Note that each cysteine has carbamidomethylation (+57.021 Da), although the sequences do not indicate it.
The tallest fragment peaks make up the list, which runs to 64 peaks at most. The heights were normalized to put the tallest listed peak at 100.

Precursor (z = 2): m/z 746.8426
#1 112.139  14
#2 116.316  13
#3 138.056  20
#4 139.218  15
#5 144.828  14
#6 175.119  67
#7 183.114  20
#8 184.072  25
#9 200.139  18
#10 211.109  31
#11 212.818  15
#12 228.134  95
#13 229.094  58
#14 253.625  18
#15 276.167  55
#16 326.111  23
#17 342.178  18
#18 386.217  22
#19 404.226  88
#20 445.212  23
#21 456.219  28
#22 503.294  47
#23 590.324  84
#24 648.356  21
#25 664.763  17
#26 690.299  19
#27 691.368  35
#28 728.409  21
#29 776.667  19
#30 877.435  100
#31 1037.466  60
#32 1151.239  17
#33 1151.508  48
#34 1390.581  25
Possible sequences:
- INNNCEGTSVQTR	very strong
Mods: only the fixed ones; Chemical formula: C57H97N21O24S; Calculated monoisotopic mass: 1491.6736 Da; Precursor error: -2.0 ppm; Precursor neutral mass: 1491.671 Da; Order not fixed by the main ion series: E6-G7
Peak annotations:
#1 112.139  14 unknown
#2 116.316  13 unknown
#3 138.056  20 unknown
#4 139.218  15 unknown
#5 144.828  14 unknown
#6 175.119  67 y1
#7 183.114  20 unknown
#8 184.072  25 unknown
#9 200.139  18 a2
#10 211.109  31 b2-NH3
#11 212.818  15 unknown
#12 228.134  95 b2
#13 229.094  58 internal NN
#14 253.625  18 unknown
#15 276.167  55 y2
#16 326.111  23 unknown
#17 342.178  18 b3
#18 386.217  22 y3-H2O
#19 404.226  88 y3
#20 445.212  23 unknown
#21 456.219  28 b4
#22 503.294  47 y4
#23 590.324  84 y5
#24 648.356  21 unknown
#25 664.763  17 unknown
#26 690.299  19 y12(2+)
#27 691.368  35 y6
#28 728.409  21 unknown
#29 776.667  19 unknown
#30 877.435  100 y8
#31 1037.466  60 y9
#32 1151.239  17 unknown
#33 1151.508  48 y10
#34 1390.581  25 unknown

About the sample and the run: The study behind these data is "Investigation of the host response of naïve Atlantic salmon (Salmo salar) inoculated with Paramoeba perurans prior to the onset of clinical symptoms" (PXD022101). organism=Salmo salar. Sample details: material: blood serum. Proteolysis: trypsin. Mass spectrometer: Q Exactive. Fragmentation method: HCD.